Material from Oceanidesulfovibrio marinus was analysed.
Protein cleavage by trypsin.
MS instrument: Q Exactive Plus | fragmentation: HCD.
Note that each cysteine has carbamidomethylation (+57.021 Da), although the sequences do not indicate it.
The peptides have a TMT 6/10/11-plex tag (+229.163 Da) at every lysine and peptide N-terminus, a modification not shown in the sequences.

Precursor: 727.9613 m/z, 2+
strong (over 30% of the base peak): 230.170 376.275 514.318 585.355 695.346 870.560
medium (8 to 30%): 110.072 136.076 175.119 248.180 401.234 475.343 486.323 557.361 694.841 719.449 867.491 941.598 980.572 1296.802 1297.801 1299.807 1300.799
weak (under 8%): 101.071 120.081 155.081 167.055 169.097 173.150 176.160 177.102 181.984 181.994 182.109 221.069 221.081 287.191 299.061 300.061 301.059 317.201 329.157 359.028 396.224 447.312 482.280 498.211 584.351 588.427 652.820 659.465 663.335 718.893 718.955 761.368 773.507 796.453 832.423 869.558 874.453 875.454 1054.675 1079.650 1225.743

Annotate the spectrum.
y1 +K	376.275
y2 +V	475.343
y3 +I	588.427
y4 +A	659.465
y6 +GG	773.507
y7 +P	870.560
y8 +A	941.598
y9 +L	1054.675
b1 +G	287.191
b2 +N	401.234
b3 +L	514.318
b4 +A	585.355
b7 +PGG	796.453
b8 +A	867.491
b9 +I	980.572
b10 +V	1079.650
a3	486.323
a4	557.361
precursor-H2O++	718.955
precursor-NH3++	719.449
int. PG	155.081
int. AP	169.097
int. NLAP	396.224
whole tag	230.170

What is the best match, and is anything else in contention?
  GNLAPGGAIVK | 0.99

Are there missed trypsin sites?
There are none.